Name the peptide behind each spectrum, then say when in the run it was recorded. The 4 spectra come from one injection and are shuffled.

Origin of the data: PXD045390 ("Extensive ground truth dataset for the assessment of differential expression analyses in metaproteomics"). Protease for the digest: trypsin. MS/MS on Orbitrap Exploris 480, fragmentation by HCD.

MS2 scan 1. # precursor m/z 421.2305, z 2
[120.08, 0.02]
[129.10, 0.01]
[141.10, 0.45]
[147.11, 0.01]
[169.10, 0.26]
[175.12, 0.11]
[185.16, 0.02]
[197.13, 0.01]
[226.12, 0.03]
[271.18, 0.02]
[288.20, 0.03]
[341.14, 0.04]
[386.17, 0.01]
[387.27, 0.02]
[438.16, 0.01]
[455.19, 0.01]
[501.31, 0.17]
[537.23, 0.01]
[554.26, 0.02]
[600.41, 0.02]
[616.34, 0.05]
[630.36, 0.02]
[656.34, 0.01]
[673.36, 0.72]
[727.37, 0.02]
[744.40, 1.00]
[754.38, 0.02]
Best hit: PAGDNVIR - 99%
Matched peaks:
175.12 → y1+
288.20 → y2+
387.27 → y3+
501.31 → y4+
616.34 → y5+
673.36 → y6+
744.40 → y7+
169.10 → b2+
226.12 → b3+
341.14 → b4+
455.19 → b5+
554.26 → b6+
271.18 → y2-NH3+
656.34 → y6-NH3+
727.37 → y7-NH3+
438.16 → b5-NH3+
537.23 → b6-NH3+
141.10 → a2+
386.17 → int. GDNV
Elution time: 72.9 minutes

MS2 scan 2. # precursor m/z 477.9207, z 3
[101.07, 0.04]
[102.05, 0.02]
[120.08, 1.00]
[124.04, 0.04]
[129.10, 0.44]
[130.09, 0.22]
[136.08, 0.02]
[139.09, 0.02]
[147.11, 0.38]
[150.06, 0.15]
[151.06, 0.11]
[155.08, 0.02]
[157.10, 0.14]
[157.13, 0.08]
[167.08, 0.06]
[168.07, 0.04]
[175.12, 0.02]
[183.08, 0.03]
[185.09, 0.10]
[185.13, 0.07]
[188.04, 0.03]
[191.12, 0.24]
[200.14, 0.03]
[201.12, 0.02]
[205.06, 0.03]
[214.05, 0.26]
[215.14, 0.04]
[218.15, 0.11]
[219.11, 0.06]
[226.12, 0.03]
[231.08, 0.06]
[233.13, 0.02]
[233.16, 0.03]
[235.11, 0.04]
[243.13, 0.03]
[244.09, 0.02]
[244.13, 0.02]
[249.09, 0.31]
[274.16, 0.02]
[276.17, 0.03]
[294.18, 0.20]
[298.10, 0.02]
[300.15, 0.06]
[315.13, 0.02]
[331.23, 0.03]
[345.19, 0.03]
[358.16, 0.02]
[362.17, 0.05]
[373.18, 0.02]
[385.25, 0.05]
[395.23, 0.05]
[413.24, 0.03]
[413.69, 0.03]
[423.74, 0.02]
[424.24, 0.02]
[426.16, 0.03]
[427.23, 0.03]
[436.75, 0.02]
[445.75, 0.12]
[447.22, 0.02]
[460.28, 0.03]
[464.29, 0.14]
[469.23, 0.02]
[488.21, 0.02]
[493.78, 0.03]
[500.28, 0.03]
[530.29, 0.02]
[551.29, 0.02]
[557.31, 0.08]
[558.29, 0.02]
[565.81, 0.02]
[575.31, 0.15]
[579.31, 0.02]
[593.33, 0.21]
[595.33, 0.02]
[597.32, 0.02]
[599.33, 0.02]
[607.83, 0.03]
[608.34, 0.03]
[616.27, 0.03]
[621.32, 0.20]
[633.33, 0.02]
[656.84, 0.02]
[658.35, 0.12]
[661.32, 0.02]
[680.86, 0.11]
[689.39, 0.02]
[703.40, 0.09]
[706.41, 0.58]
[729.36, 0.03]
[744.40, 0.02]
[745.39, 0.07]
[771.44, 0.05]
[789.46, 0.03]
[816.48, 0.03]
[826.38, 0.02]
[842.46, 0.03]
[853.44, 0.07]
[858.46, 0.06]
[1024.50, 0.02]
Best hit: AFT(-18.01)ADQLKDELAK - 90%
Matched peaks:
147.11 → y1+
218.15 → y2+
331.23 → y3+
460.28 → y4+
575.31 → y5+
703.40 → y6+
816.48 → y7+
530.29 → y9++
565.81 → y10++
680.86 → y12++
219.11 → b2+
373.18 → b4+
488.21 → b5+
616.27 → b6+
729.36 → b7+
129.10 → y1-H2O+
130.09 → y1-NH3+
200.14 → y2-H2O+
201.12 → y2-NH3+
191.12 → a2+
274.16 → a3+
345.19 → a4+
315.13 → int. ADQ
358.16 → int. DEL
101.07 → Imm-Q
102.05 → Imm-E
120.08 → Imm-F
Elution time: 73.8 minutes

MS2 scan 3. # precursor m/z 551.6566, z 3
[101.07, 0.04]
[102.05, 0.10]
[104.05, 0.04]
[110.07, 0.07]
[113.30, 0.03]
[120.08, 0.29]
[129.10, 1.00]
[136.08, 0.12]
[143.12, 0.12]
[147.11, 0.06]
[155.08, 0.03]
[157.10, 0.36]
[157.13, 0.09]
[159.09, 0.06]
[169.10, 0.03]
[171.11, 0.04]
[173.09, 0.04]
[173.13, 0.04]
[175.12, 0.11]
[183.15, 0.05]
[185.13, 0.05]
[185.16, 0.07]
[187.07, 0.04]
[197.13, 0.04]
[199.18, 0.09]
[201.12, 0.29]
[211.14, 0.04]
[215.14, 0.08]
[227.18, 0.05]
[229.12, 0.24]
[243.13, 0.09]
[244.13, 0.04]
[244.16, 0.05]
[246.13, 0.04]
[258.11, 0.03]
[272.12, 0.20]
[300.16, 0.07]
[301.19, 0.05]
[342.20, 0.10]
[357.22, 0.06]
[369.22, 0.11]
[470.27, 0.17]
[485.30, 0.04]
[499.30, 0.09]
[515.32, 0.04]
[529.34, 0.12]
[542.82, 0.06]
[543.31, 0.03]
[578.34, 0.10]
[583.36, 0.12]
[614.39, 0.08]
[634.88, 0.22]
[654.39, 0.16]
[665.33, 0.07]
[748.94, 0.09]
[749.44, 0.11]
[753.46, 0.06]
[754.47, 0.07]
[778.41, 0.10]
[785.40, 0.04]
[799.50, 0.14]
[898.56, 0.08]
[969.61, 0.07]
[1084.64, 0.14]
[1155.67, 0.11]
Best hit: GVDILADAVK(+57.02)VTLGPK - 90%
Matched peaks:
147.11 → y1+
244.16 → y2+
301.19 → y3+
515.32 → y5+
614.39 → y6+
799.50 → y7+
898.56 → y8+
969.61 → y9+
485.30 → y9++
1084.64 → y10+
542.82 → y10++
1155.67 → y11+
578.34 → y11++
634.88 → y12++
748.94 → y14++
157.10 → b2+
272.12 → b3+
129.10 → a2+
244.13 → a3+
143.12 → int. AV-CO
155.08 → int. GP
157.13 → int. LA-CO
171.11 → int. AV
173.13 → int. VT-CO
185.13 → int. LA
187.07 → int. AD
197.13 → int. TL-H2O
199.18 → int. IL-CO
201.12 → int. VT
215.14 → int. TL
227.18 → int. IL
229.12 → int. DI
258.11 → int. ADA
300.16 → int. LAD
342.20 → int. DIL
749.44 → y14++ 13C
Elution time: 111.3 minutes

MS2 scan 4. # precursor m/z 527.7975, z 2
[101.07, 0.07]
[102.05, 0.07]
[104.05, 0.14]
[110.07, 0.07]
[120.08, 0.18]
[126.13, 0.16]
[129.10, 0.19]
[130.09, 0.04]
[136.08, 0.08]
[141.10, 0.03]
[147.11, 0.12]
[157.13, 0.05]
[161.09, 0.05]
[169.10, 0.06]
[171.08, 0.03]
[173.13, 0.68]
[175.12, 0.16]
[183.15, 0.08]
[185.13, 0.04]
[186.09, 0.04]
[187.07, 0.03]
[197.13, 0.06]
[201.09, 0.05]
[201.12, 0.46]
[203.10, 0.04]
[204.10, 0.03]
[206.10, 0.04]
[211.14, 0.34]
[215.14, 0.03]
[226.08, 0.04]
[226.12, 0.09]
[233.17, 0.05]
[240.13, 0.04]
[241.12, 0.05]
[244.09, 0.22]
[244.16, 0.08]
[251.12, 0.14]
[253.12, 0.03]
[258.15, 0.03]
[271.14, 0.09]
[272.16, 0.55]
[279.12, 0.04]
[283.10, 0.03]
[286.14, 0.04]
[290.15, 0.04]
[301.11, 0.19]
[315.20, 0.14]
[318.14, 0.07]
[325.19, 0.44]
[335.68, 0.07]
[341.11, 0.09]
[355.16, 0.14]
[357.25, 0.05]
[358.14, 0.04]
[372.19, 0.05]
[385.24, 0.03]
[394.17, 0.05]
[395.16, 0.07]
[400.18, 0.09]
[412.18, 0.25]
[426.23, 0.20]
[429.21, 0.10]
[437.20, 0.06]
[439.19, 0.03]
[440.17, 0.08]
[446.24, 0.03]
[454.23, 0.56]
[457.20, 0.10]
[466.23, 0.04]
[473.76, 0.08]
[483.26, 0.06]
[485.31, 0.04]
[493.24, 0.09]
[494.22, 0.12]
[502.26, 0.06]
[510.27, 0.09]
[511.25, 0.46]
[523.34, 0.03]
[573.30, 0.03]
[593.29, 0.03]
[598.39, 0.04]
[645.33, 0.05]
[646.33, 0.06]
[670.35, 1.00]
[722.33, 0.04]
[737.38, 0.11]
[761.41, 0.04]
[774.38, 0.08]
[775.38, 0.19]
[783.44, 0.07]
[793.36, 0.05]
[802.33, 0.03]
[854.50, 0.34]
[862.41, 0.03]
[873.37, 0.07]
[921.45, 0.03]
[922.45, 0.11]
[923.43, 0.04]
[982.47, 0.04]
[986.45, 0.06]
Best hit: TVALPAPTER - 99%
Matched peaks:
175.12 → y1+
502.26 → y4+
573.30 → y5+
670.35 → y6+
335.68 → y6++
783.44 → y7+
201.12 → b2+
272.16 → b3+
385.24 → b4+
173.13 → a2+
244.16 → a3+
102.05 → Imm-E
Elution time: 60.7 minutes